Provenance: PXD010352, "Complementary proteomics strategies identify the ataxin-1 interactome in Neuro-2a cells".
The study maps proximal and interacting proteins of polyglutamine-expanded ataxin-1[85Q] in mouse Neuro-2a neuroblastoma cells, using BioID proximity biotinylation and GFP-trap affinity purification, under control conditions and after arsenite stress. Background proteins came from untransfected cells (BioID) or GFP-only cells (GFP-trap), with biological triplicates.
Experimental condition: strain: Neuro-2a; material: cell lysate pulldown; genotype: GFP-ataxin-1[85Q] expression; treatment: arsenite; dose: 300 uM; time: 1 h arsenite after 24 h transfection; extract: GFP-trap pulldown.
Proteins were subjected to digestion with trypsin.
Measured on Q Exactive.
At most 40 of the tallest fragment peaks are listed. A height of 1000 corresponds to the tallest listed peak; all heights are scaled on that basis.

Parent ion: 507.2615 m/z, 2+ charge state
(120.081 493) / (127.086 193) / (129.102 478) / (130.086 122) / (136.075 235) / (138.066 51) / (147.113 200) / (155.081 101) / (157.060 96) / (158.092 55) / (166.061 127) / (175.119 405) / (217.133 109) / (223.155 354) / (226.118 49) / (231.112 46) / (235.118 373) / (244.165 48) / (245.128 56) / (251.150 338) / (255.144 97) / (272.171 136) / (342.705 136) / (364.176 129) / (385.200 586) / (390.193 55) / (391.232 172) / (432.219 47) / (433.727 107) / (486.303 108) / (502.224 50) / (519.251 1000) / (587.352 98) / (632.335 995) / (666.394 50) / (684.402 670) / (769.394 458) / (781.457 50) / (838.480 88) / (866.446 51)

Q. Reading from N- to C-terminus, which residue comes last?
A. Residue: arginine (R).

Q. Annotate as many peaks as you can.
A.
* 120.081 = imm. F
* 158.092 = y_1-NH3
* 175.119 = y_1
* 217.133 = a_2
* 223.155 = int(HL-CO)
* 235.118 = int(PH)
* 245.128 = b_2
* 251.150 = int(HL)
* 364.176 = b_3-H2O
* 385.200 = y_6 2+
* 432.219 = y_3
* 433.727 = y_7 2+
* 502.224 = y_4-NH3
* 519.251 = y_4
* 632.335 = y_5
* 769.394 = y_6
* 866.446 = y_7

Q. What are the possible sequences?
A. FPHLSQER [very strong, 99%]

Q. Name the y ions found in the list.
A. y1, y3, y4, y5, y6 and y7.

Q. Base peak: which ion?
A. Identity of m/z 519.251: y_4 - the last 4 residues (SQER), charge 1+.

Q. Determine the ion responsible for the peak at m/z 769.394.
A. m/z 769.394: y_6, the last 6 residues (HLSQER), charge 1+.

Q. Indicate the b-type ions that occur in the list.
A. b2.